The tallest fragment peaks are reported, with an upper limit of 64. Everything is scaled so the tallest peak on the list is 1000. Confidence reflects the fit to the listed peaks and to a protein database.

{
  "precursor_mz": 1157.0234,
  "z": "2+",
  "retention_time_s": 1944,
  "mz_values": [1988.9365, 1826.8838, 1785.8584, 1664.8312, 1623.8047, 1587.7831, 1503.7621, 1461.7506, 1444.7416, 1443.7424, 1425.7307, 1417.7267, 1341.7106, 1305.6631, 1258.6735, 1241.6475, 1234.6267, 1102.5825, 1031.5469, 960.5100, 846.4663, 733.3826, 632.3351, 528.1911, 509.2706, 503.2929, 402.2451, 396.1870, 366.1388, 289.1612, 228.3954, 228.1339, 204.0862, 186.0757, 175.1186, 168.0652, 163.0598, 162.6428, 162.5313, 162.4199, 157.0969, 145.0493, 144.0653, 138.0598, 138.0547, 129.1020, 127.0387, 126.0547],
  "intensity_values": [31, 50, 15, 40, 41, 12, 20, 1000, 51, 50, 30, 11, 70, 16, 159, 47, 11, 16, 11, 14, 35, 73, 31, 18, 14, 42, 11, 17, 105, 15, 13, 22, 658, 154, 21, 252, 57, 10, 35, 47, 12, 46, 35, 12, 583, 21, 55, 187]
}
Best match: GVAAN[Glycan:HexNAc2Hex4]LTETLNR
ID confidence: 0.90
Modifications: an N-glycan of composition HexNAc2Hex4 on N5
Elemental formula: C92H157N19O49
Monoisotopic mass: 2312.0378 Da
Mass error: -2.4 ppm
Intensity explained: 80%
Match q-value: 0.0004
Order not fixed by the main ion series: G1-V2
Peak annotations: 175.1186 is y1; 289.1612 is y2; 402.2451 is y3; 503.2929 is y4; 632.3351 is y5; 733.3826 is y6; 846.4663 is y7; 960.5100 is y8; 1031.5469 is y9; 1102.5825 is y10; 157.0969 is b2; 228.1339 is b3; 396.1870 is b5-17; 509.2706 is b6-17; 129.1020 is a2; 138.0547 is oxonium HexNAc fragment; 144.0653 is oxonium HexNAc fragment; 168.0652 is oxonium HexNAc-2H2O; 186.0757 is oxonium HexNAc-H2O; 204.0862 is oxonium HexNAc; 366.1388 is oxonium HexHexNAc; 528.1911 is oxonium Hex2HexNAc; 1258.6735 is Y0; 1461.7506 is Y1; 1664.8312 is Y2; 1826.8838 is Y3; 1988.9365 is Y4

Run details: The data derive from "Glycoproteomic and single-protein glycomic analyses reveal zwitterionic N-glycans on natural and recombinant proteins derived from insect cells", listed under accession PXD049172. Species in the dataset: Spodoptera frugiperda and Trichoplusia ni. Sample conditions: strain: Sf9; material: whole cell lysate; medium: IPL-41 medium without additives; time: 4 days; extract: tryptic glycopeptides, IP-HILIC enriched; fraction: IP-HILIC fraction 37. The protease here was trypsin. The mass spectrometer used for acquisition was Orbitrap Exploris 480.